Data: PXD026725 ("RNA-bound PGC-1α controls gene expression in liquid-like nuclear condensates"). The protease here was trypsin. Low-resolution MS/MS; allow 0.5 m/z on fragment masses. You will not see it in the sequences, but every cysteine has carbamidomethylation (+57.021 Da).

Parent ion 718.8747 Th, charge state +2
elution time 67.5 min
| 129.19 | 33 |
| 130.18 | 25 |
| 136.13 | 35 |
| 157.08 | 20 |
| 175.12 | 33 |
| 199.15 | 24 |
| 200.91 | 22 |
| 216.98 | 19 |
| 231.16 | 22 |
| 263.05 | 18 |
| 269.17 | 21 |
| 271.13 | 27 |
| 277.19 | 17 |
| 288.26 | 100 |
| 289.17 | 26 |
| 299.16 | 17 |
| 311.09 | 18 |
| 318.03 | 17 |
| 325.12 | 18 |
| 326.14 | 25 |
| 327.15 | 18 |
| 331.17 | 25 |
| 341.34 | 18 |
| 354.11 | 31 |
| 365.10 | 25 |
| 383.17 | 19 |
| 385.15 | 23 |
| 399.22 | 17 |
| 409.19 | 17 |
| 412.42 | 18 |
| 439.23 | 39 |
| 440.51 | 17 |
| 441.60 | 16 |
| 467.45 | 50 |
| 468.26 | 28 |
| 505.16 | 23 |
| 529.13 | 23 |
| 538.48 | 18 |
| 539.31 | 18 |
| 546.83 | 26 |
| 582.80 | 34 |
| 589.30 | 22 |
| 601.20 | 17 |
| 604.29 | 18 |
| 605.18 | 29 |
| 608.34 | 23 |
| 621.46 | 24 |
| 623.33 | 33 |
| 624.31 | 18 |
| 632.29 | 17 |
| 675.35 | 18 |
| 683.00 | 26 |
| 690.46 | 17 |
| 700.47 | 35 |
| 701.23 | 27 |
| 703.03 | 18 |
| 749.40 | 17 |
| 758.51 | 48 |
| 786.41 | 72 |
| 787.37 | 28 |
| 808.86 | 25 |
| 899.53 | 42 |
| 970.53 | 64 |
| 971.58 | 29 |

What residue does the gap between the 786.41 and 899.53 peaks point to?
The gap comes to 113.12. The residue that fits is leucine or isoleucine (L/I), residue mass 113.08.

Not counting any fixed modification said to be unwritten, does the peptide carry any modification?
Yes; cyclisation to pyroglutamate on the N-terminus.

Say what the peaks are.
y1+ at 175.12; y2+ at 288.26; y5+ at 623.33; y6+ at 786.41; y7+ at 899.53; y8+ at 970.53; b3+ at 354.11; b4+ at 467.45; a3+ at 326.14; Y immonium at 136.13; y6+ 13C at 787.37; y8+ 13C at 971.58

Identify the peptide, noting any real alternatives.
(-17.03)-QELIALYGYDIR
Confidence in the match: 0.99